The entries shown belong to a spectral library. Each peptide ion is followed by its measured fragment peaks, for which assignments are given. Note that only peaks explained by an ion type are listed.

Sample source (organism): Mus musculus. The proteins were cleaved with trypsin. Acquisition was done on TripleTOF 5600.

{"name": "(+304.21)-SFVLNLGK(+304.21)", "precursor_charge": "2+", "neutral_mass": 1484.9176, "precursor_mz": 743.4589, "m_z": [200.139,228.134,247.143,305.211,364.247,392.242,451.313,508.335,511.315,521.299,539.309,610.380,620.365,621.419,638.376,718.437,723.464,735.459,751.460,837.509,848.544,865.499,947.610,950.587,978.582,1035.609,1094.678,1485.913], "intensity": [2,6,2,10,4,36,14,30,19,18,43,21,3,14,57,3,4,18,28,4,26,42,9,4,17,11,10,100], "annotation": ["int. LN-CO","int. LN","int. FV","cleaved tag","a1","b1","y1","y2","a2","b2-H2O","b2","a3","b3-H2O","y3","b3","y4-NH3","a4","y4","b4","a5","y5","b5","y6","a6","b6","b7","y7","precursor"]}
Confidence in the match: 99%

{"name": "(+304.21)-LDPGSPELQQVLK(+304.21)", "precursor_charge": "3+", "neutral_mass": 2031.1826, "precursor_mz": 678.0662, "m_z": [101.071,155.083,199.107,200.139,224.102,227.102,228.133,242.115,242.151,257.125,296.127,305.211,314.136,339.168,340.187,370.210,390.301,418.296,451.318,468.210,468.246,533.323,564.403,581.290,596.304,630.372,663.471,669.386,687.396,746.434,756.420,774.432,774.501,791.533,902.573,919.596,972.536,1000.527,1085.621,1095.589,1113.612,1241.676,1369.727], "intensity": [1,1,8,2,2,19,1,2,4,4,1,7,2,2,8,2,3,23,32,5,7,100,46,2,2,2,17,1,8,7,20,33,5,6,3,2,3,35,2,1,13,5,2], "annotation": ["immonium Q","int. PG","int. PE-CO","int. QV-CO","int. PGS-H2O","int. PE","int. QV","int. PGS","int. LQ","int. QQ","int. SPE-H2O","cleaved tag","int. SPE","int. PGSP","int. PEL","int. LQQ","a1","b1","y1","int. PGSPE","int. PELQ","b2","y2","int. PGSPEL","int. PELQQ","b3","y3","b4-H2O","b4","a5","b5-H2O","b5","y4-NH3","y4","y5-NH3","y5","a7","b7","a8","b8-H2O","b8","b9","b10"]}
Confidence in the match: 99%

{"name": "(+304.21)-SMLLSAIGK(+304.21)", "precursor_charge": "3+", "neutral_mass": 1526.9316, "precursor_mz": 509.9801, "m_z": [104.053,305.211,392.243,451.313,495.287,505.268,508.337,523.281,608.366,618.349,621.417,636.364,692.456,721.452,749.446,808.487,818.468,836.477,889.505,907.512], "intensity": [4,10,45,16,21,26,91,88,19,4,24,100,5,3,26,3,4,17,15,7], "annotation": ["immonium M","cleaved tag","b1","y1","a2","b2-H2O","y2","b2","a3","b3-H2O","y3","b3","y4","a4","b4","a5","b5-H2O","b5","b6-H2O","b6"]}
Confidence in the match: 99%

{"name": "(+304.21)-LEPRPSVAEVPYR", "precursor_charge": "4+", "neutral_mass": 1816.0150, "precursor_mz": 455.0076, "m_z": [136.076,158.092,175.119,218.121,305.210,321.158,338.183,418.208,418.293,435.234,519.341,534.302,547.336,608.351,663.337,734.383,783.457,984.566,1017.532,1055.640,1083.637,1154.672,1255.722,1270.682,1283.722], "intensity": [76,10,43,10,22,15,24,13,30,100,11,20,44,10,12,7,9,10,6,29,11,20,11,9,25], "annotation": ["immonium Y","y1-NH3","y1","y3 2+","cleaved tag","y2-NH3","y2","y3-NH3","b1","y3","a2","y4","b2","int. PRPSVA","y5","y6","b4-NH3","b6","y9","a7","b7","b8","a9","y11","b9"]}
Confidence in the match: 99%

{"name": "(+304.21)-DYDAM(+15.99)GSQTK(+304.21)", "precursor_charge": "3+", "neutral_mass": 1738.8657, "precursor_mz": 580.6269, "m_z": [101.071,136.074,305.212,350.137,420.237,451.318,552.366,583.297,662.416,663.397,680.433,698.329,741.373,749.444,769.364,807.438,909.420,916.406,973.412,996.454], "intensity": [5,8,11,4,46,39,28,6,9,14,9,100,11,5,41,5,6,10,5,7], "annotation": ["immonium Q","immonium Y","cleaved tag","int. YDA","b1","y1","y2","b2","y3-H2O","y3-NH3","y3","b3","a4","y4-H2O","b4","y5-NH3","b6-CH4SO","b5","b6","b7-CH4SO"]}
Confidence in the match: 99%